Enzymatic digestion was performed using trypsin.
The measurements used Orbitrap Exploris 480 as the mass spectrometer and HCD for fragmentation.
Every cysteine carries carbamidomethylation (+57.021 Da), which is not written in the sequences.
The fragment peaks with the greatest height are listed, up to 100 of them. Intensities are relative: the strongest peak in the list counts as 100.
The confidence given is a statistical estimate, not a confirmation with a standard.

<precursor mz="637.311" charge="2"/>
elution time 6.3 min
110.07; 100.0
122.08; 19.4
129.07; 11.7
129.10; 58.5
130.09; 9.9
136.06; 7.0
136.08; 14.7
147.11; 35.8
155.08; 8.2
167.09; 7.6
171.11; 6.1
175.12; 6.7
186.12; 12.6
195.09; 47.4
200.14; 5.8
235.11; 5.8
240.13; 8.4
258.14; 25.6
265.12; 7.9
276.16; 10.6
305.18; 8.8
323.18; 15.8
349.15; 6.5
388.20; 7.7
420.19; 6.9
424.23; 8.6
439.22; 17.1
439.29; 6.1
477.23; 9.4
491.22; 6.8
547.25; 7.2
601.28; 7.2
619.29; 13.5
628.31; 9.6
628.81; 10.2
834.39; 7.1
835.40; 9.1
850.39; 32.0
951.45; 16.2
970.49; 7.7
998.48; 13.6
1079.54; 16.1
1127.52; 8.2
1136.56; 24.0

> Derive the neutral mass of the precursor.
In daltons, 1272.607, from (m/z − 1.00728) × 2.

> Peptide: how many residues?
Its length is 11 residues.

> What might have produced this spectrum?
HGKTPNEAYEK, secure, 99%

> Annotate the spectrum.
147.11  y1
276.16  y2
439.22  y3
850.39  y7
951.45  y8
1079.54  y9
1136.56  y10
195.09  b2
323.18  b3
424.23  b4
835.40  b8
998.48  b9
1127.52  b10
129.10  y1-H2O
130.09  y1-NH3
258.14  y2-H2O
491.22  b9-NH3++
167.09  a2
628.31  p-H2O++
628.81  p-NH3++
186.12  int. GK
235.11  int. AY
110.07  Imm-H
136.08  Imm-Y